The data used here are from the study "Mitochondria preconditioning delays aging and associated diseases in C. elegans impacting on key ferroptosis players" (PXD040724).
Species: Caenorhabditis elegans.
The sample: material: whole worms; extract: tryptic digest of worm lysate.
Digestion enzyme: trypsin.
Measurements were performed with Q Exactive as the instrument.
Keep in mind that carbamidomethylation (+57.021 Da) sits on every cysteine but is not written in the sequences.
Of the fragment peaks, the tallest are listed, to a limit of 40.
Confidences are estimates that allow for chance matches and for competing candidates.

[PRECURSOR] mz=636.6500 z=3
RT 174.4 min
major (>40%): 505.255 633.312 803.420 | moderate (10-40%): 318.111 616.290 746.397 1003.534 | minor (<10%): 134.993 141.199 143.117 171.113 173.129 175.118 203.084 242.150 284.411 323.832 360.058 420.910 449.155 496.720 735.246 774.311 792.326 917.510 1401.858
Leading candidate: MADMLTEISLGLQGCLR 0.99
Molecular formula: C79H138N22O26S3
Monoisotopic mass: 1906.9315 Da
Precursor mass error: -1.7 ppm
Explained intensity: 87%
Backbone bonds with an ion: 10 of 16
Protein: Probable glutaryl-CoA dehydrogenase, mitochondrial (F54D5.7, Q20772)
Residues: 310-326
Species: Caenorhabditis elegans
Ions assigned: 143.117 (int. LG-CO) | 171.113 (int. LG) | 175.118 (y1) | 203.084 (b2) | 242.150 (int. LQ) | 318.111 (b3) | 449.155 (b4) | 505.255 (y4) | 616.290 (y5-NH3) | 633.312 (y5) | 746.397 (y6) | 774.311 (b7-H2O) | 792.326 (b7) | 803.420 (y7) | 1003.534 (y9)